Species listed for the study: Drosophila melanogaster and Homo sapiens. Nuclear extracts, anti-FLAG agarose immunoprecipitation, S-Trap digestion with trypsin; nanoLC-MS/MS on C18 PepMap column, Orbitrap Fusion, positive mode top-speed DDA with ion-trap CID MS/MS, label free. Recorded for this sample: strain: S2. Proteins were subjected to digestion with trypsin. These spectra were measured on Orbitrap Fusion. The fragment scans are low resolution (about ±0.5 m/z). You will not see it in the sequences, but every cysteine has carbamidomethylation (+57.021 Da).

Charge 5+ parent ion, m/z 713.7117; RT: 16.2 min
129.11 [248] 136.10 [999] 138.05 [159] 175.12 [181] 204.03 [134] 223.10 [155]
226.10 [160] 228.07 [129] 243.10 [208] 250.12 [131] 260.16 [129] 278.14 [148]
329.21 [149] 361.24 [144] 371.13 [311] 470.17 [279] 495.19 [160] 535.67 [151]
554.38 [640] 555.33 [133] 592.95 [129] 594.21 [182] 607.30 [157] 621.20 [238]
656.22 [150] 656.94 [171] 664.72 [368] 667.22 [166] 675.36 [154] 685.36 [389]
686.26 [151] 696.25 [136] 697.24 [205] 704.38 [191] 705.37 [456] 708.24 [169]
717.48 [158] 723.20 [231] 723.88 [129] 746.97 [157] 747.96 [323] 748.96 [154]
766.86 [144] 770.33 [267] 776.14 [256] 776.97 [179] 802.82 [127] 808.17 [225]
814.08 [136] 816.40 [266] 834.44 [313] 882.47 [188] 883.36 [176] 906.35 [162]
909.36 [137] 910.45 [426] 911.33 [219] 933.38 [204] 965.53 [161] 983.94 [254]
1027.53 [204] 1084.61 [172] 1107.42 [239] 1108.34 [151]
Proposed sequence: NQQVQSYNYNSANSFGMHSYHPQGNHMNPGR
Assignment confidence: near certain, 99%
Calculated mass: 3563.5232 Da | Mass error: -0.3 ppm | Share of listed intensity explained: 39% | Protein match: TAR DNA-binding protein 43 (TBPH, Q8SXP8) | Taxon: Drosophila melanogaster | Measured neutral mass: 3563.522 Da | Stretches of unproven order: N1-Q2, Q5-A12, N13-S14, G16-M17, Y20-H21, P22-Q23, G24-N28, P29-G30
Identified fragments: 136.10 Imm-Y, 175.12 y1, 226.10 b2-NH3, 243.10 b2, 329.21 y3, 371.13 b3, 470.17 b4, 554.38 y10²⁺, 685.36 b6 or y18³⁺, 704.38 y12²⁺, 747.96 y13²⁺, 816.40 y14²⁺, 882.47 y8, 910.45 y16²⁺, 983.94 y17²⁺, 1084.61 y19²⁺, 1107.42 y10 or b9-H2O